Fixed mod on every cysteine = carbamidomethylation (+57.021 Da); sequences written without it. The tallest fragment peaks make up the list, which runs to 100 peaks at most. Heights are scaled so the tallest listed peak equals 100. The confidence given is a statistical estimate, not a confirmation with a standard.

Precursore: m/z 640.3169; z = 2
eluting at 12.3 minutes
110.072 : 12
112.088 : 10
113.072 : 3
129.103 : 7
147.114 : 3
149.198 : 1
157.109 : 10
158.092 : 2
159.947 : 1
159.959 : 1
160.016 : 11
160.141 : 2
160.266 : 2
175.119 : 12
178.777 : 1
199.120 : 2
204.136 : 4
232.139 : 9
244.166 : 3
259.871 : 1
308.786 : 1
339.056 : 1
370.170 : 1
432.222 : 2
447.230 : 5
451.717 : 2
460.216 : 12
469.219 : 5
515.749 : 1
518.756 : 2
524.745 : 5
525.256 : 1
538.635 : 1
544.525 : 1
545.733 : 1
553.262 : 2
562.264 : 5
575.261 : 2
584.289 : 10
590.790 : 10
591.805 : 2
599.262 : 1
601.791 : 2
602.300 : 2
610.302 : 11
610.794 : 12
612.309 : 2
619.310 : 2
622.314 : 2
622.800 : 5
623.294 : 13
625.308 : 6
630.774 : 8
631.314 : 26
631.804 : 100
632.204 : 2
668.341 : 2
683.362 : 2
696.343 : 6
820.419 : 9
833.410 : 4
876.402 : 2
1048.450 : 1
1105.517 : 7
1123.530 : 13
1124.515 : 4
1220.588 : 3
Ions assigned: 175.119 = y1 +R, 232.139 = y2 +G, 447.230 = y4 +SQ, 584.289 = y5 +H, 683.362 = y6 +V, 820.419 = y7 +H, 518.756 = y9^2 +SE, 1123.530 = y10 +S, 562.264 = y10^2, 460.216 = b4, 696.343 = b6 +HV, 833.410 = b7 +H, 524.745 = b9^2 +SQ, 1105.517 = b10 +G, 553.262 = b10^2, 157.109 = y1-H2O, 158.092 = y1-NH3, 451.717 = b8-H2O^2, 515.749 = b9-H2O^2, 432.222 = a4, 631.314 = p-H2O^2, 631.804 = p-NH3^2, 110.072 = H immonium, 112.088 = R-NH3 immonium
Assignment: RSSEHVHSQGR
ID confidence: high, 99%
Modified residues: none
Bonds covered: 8 of 10
From protein: ER membrane protein complex subunit 1 (EMC1, Q8N766)
Location: 714-724
Taxon: Homo sapiens
Stretches of unproven order: S3-E4, S8-Q9

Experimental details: Taxonomy: Homo sapiens. Sample details: material: cell line; strain: TOV112D. Proteins were cut into peptides with trypsin. The spectra were recorded with HCD fragmentation.